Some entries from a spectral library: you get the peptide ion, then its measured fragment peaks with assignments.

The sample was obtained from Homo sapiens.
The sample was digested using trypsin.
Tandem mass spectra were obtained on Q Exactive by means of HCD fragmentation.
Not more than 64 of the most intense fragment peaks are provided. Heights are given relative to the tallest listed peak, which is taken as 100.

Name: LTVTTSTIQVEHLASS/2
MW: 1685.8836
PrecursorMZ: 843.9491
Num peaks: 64
110.071 40 immonium H
120.081 67
129.102 58
130.065 24
130.086 18
136.076 41
142.122 26
147.113 29
159.076 16 int. AS
159.092 17
169.134 18
173.129 37 int. TV-CO
177.102 25
183.113 22 int. TV-H2O
185.092 25
187.144 75 a2
193.082 18 y2
197.128 100 b2-H2O
201.123 56 int. TV
215.139 91 b2
217.137 32
227.103 15
251.150 25 int. HL
258.145 19
267.108 16 int. EH
272.125 20
274.102 22
284.160 40 int. TVT-H2O
292.128 17
296.196 80 b3-H2O
302.098 14
302.171 20 int. TVT
366.178 18 int. VEH
367.197 15
380.192 19 int. EHL
397.243 22 b4-H2O
415.256 20 b4
434.224 14
480.283 23
498.295 17 b5-H2O
514.262 52 y5
603.205 26
607.320 19
643.302 30 y6
678.355 15
742.373 24 y7
752.389 23
795.403 18
853.412 18 y8-NH3
870.434 25 y8
896.443 20
899.459 15
908.481 17
979.520 26
983.517 26 y9
997.483 17
1009.542 16
1084.568 20 y10
1110.581 19
1171.595 37 y11
1181.622 24
1272.641 40 y12
1373.687 45 y13
1472.750 17 y14
Reliability: 0.99

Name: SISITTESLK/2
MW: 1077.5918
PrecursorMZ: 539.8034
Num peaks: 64
101.071 9
102.055 6 immonium E
104.053 4
107.049 3
110.072 12
113.060 5
119.819 4
119.839 4
119.856 3
119.883 5
119.908 3
120.073 4
120.081 47
128.107 6
129.055 11
129.102 26 y1-H2O
130.086 9 y1-NH3
130.097 3
131.070 21
136.076 25
143.118 6
147.112 17 y1
149.081 11
152.057 4
155.118 4
157.097 7
169.133 7
173.128 100 a2
175.119 16
185.092 4
185.165 7
186.124 8
187.144 4
197.128 3
201.124 18 b2
205.104 4
214.119 4
215.139 4
233.164 5
249.160 10
258.143 4
270.145 8 b3-H2O
272.172 6
288.201 4
302.060 3
347.229 6 y3
390.200 3
401.168 3
435.763 3
439.246 4
479.302 5
479.386 9
479.523 4
479.584 5
514.253 5
577.317 6 y5
646.361 3
678.366 15 y6
679.360 6
761.377 4
791.452 6 y7
804.404 8
864.456 7
878.480 36 y8
Reliability: 0.99